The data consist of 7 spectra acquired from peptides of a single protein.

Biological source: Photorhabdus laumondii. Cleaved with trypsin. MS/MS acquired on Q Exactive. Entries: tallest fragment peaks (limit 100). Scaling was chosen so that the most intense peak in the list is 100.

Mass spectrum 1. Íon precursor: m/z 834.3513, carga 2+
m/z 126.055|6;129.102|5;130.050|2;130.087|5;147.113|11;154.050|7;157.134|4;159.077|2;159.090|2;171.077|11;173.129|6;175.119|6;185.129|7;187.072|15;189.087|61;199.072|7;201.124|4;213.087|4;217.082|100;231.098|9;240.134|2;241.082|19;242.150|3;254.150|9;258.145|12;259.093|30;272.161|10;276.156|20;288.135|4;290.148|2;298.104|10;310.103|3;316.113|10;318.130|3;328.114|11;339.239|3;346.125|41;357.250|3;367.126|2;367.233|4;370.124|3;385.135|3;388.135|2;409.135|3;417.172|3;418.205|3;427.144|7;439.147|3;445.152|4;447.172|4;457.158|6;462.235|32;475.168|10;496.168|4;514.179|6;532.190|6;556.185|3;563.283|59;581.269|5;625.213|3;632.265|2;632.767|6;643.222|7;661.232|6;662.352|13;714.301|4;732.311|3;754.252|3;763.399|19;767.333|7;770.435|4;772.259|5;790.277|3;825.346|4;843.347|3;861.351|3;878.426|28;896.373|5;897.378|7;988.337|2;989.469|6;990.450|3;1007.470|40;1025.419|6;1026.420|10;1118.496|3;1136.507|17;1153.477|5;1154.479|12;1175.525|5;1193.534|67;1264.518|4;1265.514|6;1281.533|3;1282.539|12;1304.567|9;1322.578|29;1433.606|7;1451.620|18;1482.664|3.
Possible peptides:
- SEEEGEEDTVTWEK [0.99]
Matched peaks: y1-H2O at 129.102; y1-NH3 at 130.087; y1 at 147.113; int(EG-CO) at 159.077; W immonium at 159.090; int(TV-CO) at 173.129; int(EG) at 187.072; a2 at 189.087; b2-H2O at 199.072; int(TV) at 201.124; b2 at 217.082; int(EE-CO) at 231.098; int(EE-H2O) at 241.082; y2-H2O at 258.145; int(EE) at 259.093; y2 at 276.156; int(TW) at 288.135; int(EEG-H2O) at 298.104; int(EEG) at 316.113; a3 at 318.130; b3-H2O at 328.114; b3 at 346.125; int(EEE-H2O) at 370.124; int(EEE) at 388.135; int(TWE) at 417.172; int(EEEG) at 445.152; a4 at 447.172; b4-H2O at 457.158; y3 at 462.235; b4 at 475.168; b5-H2O at 514.179; b5 at 532.190; y4 at 563.283; b6-H2O at 643.222; b6 at 661.232; y5 at 662.352; y6 at 763.399; b7-H2O at 772.259; b7 at 790.277; p-H2O++ at 825.346; y7 at 878.426; b9-H2O at 988.337; y8-NH3 at 990.450; y8 at 1007.470; y9-H2O at 1118.496; y9 at 1136.507; y10-H2O at 1175.525; y10 at 1193.534; y11-H2O at 1304.567; y11 at 1322.578; y12-H2O at 1433.606; y12 at 1451.620

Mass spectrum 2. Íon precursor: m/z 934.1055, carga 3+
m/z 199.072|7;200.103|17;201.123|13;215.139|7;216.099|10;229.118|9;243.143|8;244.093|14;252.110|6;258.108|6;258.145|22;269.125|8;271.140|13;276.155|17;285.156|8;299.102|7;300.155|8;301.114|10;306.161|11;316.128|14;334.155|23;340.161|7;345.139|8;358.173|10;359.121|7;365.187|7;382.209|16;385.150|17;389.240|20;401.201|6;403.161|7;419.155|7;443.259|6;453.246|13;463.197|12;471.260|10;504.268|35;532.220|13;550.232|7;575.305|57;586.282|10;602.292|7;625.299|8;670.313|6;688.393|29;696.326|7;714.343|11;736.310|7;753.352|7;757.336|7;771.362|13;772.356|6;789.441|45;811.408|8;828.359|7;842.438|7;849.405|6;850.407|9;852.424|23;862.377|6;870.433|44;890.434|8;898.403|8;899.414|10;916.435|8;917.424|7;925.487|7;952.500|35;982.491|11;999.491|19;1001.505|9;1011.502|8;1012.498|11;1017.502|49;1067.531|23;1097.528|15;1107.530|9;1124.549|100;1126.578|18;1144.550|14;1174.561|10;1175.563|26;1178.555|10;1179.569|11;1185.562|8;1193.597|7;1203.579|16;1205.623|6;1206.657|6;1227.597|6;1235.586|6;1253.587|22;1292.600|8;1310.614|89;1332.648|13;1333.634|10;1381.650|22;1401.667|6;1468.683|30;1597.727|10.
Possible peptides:
- AAGASIDQGVFWESAGEGDYTIADIEK [0.99]
Matched peaks: b3 at 200.103; int(SI) at 201.123; int(TI) at 215.139; int(GAS) at 216.099; int(ID) at 229.118; a4 at 243.143; int(DQ) at 244.093; int(AGE) at 258.108; y2-H2O at 258.145; b4 at 271.140; y2 at 276.155; int(QGV) at 285.156; int(IAD) at 300.155; int(DQG) at 301.114; int(FW-CO) at 306.161; int(WE) at 316.128; int(FW) at 334.155; b5-H2O at 340.161; int(ESAG) at 345.139; b5 at 358.173; int(GEGD) at 359.121; int(WES-H2O) at 385.150; y3 at 389.240; int(TIAD) at 401.201; int(WES) at 403.161; a6 at 443.259; b6-H2O at 453.246; int(FWE) at 463.197; b6 at 471.260; y4 at 504.268; int(FWES) at 550.232; y5 at 575.305; b7 at 586.282; y6 at 688.393; b8-H2O at 696.326; b8 at 714.343; b9-H2O at 753.352; b9 at 771.362; b9 isotope at 772.356; y7 at 789.441; a10 at 842.438; b10-H2O at 852.424; b10 at 870.433; y8 at 952.500; b11-H2O at 999.491; b11 at 1017.502; y9 at 1067.531; y10-NH3 at 1107.530; y10 at 1124.549; b12-H2O at 1185.562; b12 at 1203.579; y11-H2O at 1235.586; y11 at 1253.587; y12-H2O at 1292.600; y12 at 1310.614; y13 at 1381.650; y14 at 1468.683; y15 at 1597.727

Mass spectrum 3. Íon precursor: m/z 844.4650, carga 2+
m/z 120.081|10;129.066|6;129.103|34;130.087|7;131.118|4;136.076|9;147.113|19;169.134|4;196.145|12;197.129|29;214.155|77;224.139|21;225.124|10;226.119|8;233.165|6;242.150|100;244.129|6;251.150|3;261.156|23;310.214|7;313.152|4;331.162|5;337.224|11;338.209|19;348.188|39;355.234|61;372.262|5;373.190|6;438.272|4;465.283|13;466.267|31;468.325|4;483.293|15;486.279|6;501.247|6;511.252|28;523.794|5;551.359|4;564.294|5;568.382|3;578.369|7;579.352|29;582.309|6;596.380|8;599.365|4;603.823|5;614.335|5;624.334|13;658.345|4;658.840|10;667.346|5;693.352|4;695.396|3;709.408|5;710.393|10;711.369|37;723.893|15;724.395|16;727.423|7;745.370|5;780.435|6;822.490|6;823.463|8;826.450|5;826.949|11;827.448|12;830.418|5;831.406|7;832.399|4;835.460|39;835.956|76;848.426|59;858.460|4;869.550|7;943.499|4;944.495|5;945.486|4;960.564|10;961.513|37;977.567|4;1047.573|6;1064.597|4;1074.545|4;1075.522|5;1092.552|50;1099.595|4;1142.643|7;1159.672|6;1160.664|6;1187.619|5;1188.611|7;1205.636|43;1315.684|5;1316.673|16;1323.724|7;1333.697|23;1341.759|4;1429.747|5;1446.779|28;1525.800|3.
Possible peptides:
- QLLQLMIHSLYSNK [0.99]
Matched peaks: y1-H2O at 129.103; y1-NH3 at 130.087; Y immonium at 136.076; y1 at 147.113; a2 at 214.155; b2-H2O at 224.139; b2-NH3 at 225.124; b2 at 242.150; y2-NH3 at 244.129; int(IH) at 251.150; y2 at 261.156; y3-NH3 at 331.162; b3-H2O at 337.224; b3-NH3 at 338.209; y3 at 348.188; b3 at 355.234; int(QLM) at 373.190; b4-H2O at 465.283; b4-NH3 at 466.267; int(LLQL) at 468.325; b4 at 483.293; int(LQLM) at 486.279; int(HSLY) at 501.247; y4 at 511.252; b9-H2O++ at 523.794; a5 at 568.382; b5-H2O at 578.369; b5-NH3 at 579.352; b5 at 596.380; y5 at 624.334; y11-H2O++ at 658.345; y11-NH3++ at 658.840; y11++ at 667.346; y6-H2O at 693.352; b6-H2O at 709.408; b6-NH3 at 710.393; y6 at 711.369; y12++ at 723.893; y12++ isotope at 724.395; b6 at 727.423; y13++ at 780.435; b7-H2O at 822.490; y7-H2O at 830.418; y7-NH3 at 831.406; y7-NH3 isotope at 832.399; p-H2O++ at 835.460; p-NH3++ at 835.956; y7 at 848.426; y8-H2O at 943.499; y8 at 961.513; b8 at 977.567; b9-NH3 at 1047.573; b9 at 1064.597; y9-H2O at 1074.545; y9-NH3 at 1075.522; y9 at 1092.552; b10-H2O at 1159.672; b10-H2O isotope at 1160.664; y10-H2O at 1187.619; y10-NH3 at 1188.611; y10 at 1205.636; y11-H2O at 1315.684; y11-NH3 at 1316.673; b11-NH3 at 1323.724; y11 at 1333.697; y12-NH3 at 1429.747; y12 at 1446.779

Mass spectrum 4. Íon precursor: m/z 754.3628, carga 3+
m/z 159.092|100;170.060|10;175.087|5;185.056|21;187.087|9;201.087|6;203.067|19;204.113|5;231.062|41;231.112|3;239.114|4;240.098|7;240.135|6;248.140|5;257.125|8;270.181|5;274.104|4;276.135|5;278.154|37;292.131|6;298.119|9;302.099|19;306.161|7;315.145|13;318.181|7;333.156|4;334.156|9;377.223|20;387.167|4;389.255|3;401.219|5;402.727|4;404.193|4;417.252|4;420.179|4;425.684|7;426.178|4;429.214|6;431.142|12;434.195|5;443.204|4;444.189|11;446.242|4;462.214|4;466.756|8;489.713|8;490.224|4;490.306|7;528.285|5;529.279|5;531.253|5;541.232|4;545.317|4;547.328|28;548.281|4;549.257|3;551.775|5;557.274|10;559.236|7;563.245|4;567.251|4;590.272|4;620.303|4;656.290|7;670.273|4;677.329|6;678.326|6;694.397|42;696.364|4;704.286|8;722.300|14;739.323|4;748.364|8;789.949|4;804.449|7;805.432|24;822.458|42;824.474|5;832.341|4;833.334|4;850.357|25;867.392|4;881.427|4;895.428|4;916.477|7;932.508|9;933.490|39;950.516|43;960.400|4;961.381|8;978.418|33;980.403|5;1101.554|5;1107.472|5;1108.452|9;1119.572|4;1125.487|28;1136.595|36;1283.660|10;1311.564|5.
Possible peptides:
- DDAEKYQQFWQQFGLVMK [0.99]
Matched peaks: W immonium at 159.092; int(AE) at 201.087; a2 at 203.067; b2 at 231.062; int(VM) at 231.112; int(QF-CO) at 248.140; int(QQ) at 257.125; int(GLV) at 270.181; a3 at 274.104; int(QF) at 276.135; y2 at 278.154; int(YQ) at 292.131; b3 at 302.099; int(FW-CO) at 306.161; int(WQ) at 315.145; int(FGL) at 318.181; int(QFG) at 333.156; int(FW) at 334.156; y3 at 377.223; int(GLVM) at 401.219; int(QQF) at 404.193; int(FGLV) at 417.252; b7++ at 425.684; b4 at 431.142; int(WQQ) at 443.204; int(QFGL) at 446.242; int(QFW) at 462.214; b8++ at 489.713; y4 at 490.306; y5 at 547.328; int(KYQQ) at 548.281; b5 at 559.236; b9++ at 563.245; int(YQQF) at 567.251; int(QQFW) at 590.272; b10++ at 656.290; y6 at 694.397; b6-H2O at 704.286; b6 at 722.300; p-H2O+++ at 748.364; y7-NH3 at 805.432; y7 at 822.458; b7-H2O at 832.341; b7-NH3 at 833.334; b7 at 850.357; y8-NH3 at 933.490; y8 at 950.516; b8-H2O at 960.400; b8 at 978.418; b9-H2O at 1107.472; b9-NH3 at 1108.452; y9-NH3 at 1119.572; b9 at 1125.487; y9 at 1136.595; y10 at 1283.660; b10 at 1311.564

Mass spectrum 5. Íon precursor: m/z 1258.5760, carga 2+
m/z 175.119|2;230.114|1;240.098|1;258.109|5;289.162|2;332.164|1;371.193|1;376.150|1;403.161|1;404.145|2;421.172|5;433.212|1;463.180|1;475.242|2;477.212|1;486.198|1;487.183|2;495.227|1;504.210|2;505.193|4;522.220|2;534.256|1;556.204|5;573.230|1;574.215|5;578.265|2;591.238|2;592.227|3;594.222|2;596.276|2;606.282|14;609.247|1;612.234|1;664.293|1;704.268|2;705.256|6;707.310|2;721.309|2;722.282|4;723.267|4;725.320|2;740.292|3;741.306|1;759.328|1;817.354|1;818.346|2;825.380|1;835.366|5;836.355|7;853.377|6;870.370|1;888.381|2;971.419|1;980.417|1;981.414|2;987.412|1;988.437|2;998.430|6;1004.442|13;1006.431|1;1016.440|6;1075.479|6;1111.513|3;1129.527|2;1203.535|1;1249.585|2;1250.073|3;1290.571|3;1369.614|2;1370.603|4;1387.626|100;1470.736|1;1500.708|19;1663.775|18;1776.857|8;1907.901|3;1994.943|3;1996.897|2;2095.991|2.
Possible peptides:
- QEYTSMLYIPSQAPWDMWNR [0.99]
Matched peaks: y1 at 175.119; a2 at 230.114; b2-H2O at 240.098; b2 at 258.109; y2 at 289.162; int(SML) at 332.164; b3-H2O at 403.161; b3-NH3 at 404.145; b3 at 421.172; int(TSML) at 433.212; y3 at 475.242; int(SMLY) at 495.227; b4-H2O at 504.210; b4-NH3 at 505.193; b4 at 522.220; b5-H2O at 591.238; b5-NH3 at 592.227; y4 at 606.282; b5 at 609.247; y5 at 721.309; b6-H2O at 722.282; b6-NH3 at 723.267; b6 at 740.292; b6 isotope at 741.306; a7 at 825.380; b7-H2O at 835.366; b7-NH3 at 836.355; b7 at 853.377; y7-NH3 at 987.412; a8 at 988.437; b8-H2O at 998.430; y7 at 1004.442; b8 at 1016.440; y8 at 1075.479; b9-H2O at 1111.513; b9 at 1129.527; y9 at 1203.535; y10 at 1290.571; y11-H2O at 1369.614; y11-NH3 at 1370.603; y11 at 1387.626; y12 at 1500.708; y13 at 1663.775; y14 at 1776.857; y15 at 1907.901; y16 at 1994.943; y17 at 2095.991

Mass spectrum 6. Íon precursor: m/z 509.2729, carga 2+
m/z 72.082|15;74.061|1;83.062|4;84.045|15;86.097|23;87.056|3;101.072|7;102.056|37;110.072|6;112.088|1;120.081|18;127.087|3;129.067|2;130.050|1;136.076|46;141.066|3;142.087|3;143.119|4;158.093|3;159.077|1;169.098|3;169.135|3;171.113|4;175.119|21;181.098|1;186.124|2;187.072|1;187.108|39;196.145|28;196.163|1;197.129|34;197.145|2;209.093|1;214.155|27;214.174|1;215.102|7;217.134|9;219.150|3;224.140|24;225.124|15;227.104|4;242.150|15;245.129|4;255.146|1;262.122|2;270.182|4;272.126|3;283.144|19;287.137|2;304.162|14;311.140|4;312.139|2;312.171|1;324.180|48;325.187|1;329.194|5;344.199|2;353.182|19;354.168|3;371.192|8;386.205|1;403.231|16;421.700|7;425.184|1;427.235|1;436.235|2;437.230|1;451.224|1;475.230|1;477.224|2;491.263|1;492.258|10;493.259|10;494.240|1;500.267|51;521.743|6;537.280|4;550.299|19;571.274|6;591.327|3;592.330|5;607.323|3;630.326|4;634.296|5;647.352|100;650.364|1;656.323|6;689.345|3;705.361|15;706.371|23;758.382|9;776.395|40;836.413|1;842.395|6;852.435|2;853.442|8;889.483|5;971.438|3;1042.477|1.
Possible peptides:
- QLEPFVER [0.99]
Matched peaks: V immonium at 72.082; E-H2O immonium at 84.045; L/I immonium at 86.097; a1 at 101.072; E immonium at 102.056; R-NH3 immonium at 112.088; F immonium at 120.081; y1-NH3 at 158.093; y1 at 175.119; int(EP-H2O) at 209.093; a2 at 214.155; int(PF-CO) at 217.134; b2-H2O at 224.140; b2-NH3 at 225.124; int(EP) at 227.104; b2 at 242.150; int(PF) at 245.129; y2-NH3 at 287.137; y2 at 304.162; y5++ at 324.180; int(PFV) at 344.199; b3-H2O at 353.182; b3-NH3 at 354.168; b3 at 371.192; y3-NH3 at 386.205; y3 at 403.231; y7-H2O++ at 436.235; b4-NH3 at 451.224; p-H2O++ at 500.267; y4 at 550.299; y5-NH3 at 630.326; y5 at 647.352; y6-H2O at 758.382; y6 at 776.395; y7 at 889.483

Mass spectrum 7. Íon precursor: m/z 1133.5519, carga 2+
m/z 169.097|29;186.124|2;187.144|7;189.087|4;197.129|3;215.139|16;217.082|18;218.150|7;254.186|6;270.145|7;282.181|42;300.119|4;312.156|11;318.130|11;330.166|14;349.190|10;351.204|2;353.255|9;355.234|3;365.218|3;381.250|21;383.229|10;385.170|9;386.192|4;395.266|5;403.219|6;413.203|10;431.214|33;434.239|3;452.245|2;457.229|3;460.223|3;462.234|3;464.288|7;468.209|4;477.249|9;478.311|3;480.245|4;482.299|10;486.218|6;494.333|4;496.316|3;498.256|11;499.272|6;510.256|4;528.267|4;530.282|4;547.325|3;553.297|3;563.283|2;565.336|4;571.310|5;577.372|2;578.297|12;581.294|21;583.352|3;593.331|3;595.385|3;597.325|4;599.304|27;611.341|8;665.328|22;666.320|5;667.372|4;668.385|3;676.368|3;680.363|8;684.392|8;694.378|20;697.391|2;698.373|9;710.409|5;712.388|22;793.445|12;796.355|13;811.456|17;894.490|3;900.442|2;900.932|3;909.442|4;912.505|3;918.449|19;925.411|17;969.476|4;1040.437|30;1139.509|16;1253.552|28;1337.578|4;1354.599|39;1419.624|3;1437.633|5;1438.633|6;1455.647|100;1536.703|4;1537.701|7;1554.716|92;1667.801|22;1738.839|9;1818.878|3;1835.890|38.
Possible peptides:
- LTDTPAIVTTNVDEMSTQMAK [0.99]
Matched peaks: int(PA) at 169.097; a2 at 187.144; int(ST) at 189.087; b2-H2O at 197.129; b2 at 215.139; int(TD) at 217.082; y2 at 218.150; int(TPA) at 270.145; int(PAI) at 282.181; int(TDT-H2O) at 300.119; b3-H2O at 312.156; int(TDT) at 318.130; b3 at 330.166; y3 at 349.190; int(PAIV) at 381.250; int(TPAI) at 383.229; int(DTPA) at 385.170; a4 at 403.219; b4-H2O at 413.203; b4 at 431.214; y4-NH3 at 460.223; y4 at 477.249; int(PAIVT) at 482.299; b5-H2O at 510.256; b5 at 528.267; a6 at 571.310; y5 at 578.297; b6-H2O at 581.294; int(PAIVTT) at 583.352; b6 at 599.304; y6 at 665.328; y6 isotope at 666.320; a7 at 684.392; b7-H2O at 694.378; b7 at 712.388; b8-H2O at 793.445; b8 at 811.456; b9-H2O at 894.490; y17-H2O++ at 909.442; b9 at 912.505; y17++ at 918.449; y8 at 925.411; y9 at 1040.437; y10 at 1139.509; y11 at 1253.552; y12-NH3 at 1337.578; y12 at 1354.599; y13-H2O at 1437.633; y13-H2O isotope at 1438.633; y13 at 1455.647; y14-H2O at 1536.703; y14-NH3 at 1537.701; y14 at 1554.716; y15 at 1667.801; y16 at 1738.839; y17-NH3 at 1818.878; y17 at 1835.890

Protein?
Chaperone protein HtpG (htpG, Q7N0P4).

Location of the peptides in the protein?
QLLQLMIHSLYSNK (15-28), AAGASIDQGVFWESAGEGDYTIADIEK (143-169), SEEEGEEDTVTWEK (216-229), QEYTSMLYIPSQAPWDMWNR (275-294), DDAEKYQQFWQQFGLVMK (369-386), QLEPFVER (510-517), LTDTPAIVTTNVDEMSTQMAK (535-555).

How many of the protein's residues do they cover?
Residue count: 122 covered of 630 total (19%).